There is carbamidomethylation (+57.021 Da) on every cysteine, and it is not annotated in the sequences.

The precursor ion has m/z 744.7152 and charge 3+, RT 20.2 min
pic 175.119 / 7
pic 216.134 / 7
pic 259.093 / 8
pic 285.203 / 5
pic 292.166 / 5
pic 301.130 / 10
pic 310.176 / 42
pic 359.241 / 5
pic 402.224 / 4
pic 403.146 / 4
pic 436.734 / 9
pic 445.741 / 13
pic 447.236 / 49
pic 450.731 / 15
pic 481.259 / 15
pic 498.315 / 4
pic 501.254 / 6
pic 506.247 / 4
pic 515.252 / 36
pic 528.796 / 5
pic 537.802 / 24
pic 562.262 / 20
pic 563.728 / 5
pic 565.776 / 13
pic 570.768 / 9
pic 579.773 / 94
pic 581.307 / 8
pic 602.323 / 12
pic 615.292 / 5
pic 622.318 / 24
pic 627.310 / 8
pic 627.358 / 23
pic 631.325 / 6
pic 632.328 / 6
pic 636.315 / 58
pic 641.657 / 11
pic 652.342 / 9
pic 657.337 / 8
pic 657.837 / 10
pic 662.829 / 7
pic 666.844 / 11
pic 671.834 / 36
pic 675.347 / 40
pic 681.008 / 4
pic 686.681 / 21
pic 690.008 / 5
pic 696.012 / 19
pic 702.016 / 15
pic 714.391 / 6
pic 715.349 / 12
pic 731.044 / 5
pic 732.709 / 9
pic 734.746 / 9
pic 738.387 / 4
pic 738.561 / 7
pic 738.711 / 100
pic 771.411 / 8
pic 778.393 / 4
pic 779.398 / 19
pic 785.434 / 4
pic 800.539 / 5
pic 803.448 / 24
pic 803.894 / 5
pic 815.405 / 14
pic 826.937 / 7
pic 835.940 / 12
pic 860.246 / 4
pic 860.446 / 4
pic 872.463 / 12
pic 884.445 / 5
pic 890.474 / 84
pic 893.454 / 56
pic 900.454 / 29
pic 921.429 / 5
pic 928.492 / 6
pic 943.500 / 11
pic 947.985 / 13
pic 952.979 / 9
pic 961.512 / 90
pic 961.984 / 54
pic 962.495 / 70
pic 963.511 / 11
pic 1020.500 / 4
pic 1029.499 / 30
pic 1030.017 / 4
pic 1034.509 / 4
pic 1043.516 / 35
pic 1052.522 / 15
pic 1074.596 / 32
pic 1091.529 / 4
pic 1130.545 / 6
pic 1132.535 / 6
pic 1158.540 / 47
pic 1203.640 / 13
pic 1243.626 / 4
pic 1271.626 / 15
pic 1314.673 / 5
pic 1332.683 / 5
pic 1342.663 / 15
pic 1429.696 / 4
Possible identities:
* KRNVESGEEELASKLDHYK [99%]
Modified residues: none
Chemical formula: C95H154N28O34
Monoisotopic mass: 2231.1182 Da
Share of listed intensity explained: 80%
Bond coverage: 17 of 18
Taxon: Homo sapiens
Fragment ions: prec-H2O 3+ at 738.711 | b(10) 2+ at 579.773 | y(8) at 961.512 | y(7) at 890.474 | b(11) 2+ at 636.315 | b(16) 2+ at 893.454 | b(17) 2+ at 961.984 | y(3) at 447.236 | b(10) at 1158.540 | y(2) at 310.176 | y(5) at 675.347 | b(12) 2+ at 671.834 | b(9) 2+ at 515.252 | b(18) 2+ at 1043.516 | y(9) at 1074.596 | b(9) at 1029.499 | b(8) at 900.454 | y(6) at 803.448 | y(9) 2+ at 537.802 | b(5) at 627.358 | y(4) at 562.262 | b(14) 2+ at 779.398 | y(8) 2+ at 481.259 | y(18) 2+ at 1052.522 | b(11) at 1271.626 | b(8) 2+ at 450.731 | b(12) at 1342.663 | y(18) 3+ at 702.016 | y(10) at 1203.640 | y(7) 2+ at 445.741 | y(7)-H2O at 872.463 | b(13) 2+ at 715.349 | y(10) 2+ at 602.323 | b(15) 2+ at 835.940 | y(11) 2+ at 666.844 | y(8)-H2O at 943.500 | y(11)-H2O 2+ at 657.837 | int. HY at 301.130 | b(10)-H2O 2+ at 570.768 | y(7)-H2O 2+ at 436.734 | b(17)-H2O 2+ at 952.979 | y(5)-H2O at 657.337 | b(7) at 771.411 | b(11)-H2O 2+ at 627.310 | int. EE at 259.093 | b(15)-H2O 2+ at 826.937 | int. SK at 216.134 | b(12)-H2O 2+ at 662.829 | a(10) at 1130.545 | b(6) at 714.391 | y(2)-H2O at 292.166 | y(11)-H2O at 1314.673 | y(11) at 1332.683 | b(2) at 285.203 | b(16)-H2O 2+ at 884.445 | y(9)-H2O 2+ at 528.796 | y(6) 2+ at 402.224 | b(4) at 498.315 | b(18)-H2O 2+ at 1034.509 | b(9)-H2O 2+ at 506.247 | a(11) at 1243.626 | b(13) at 1429.696 | y(6)-H2O at 785.434 | int. ESGE at 403.146

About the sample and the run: Sample from Homo sapiens. Sample conditions: strain: HEK293T; material: cells; treatment: control immunoprecipitation. enzyme=trypsin. Frag. method: HCD.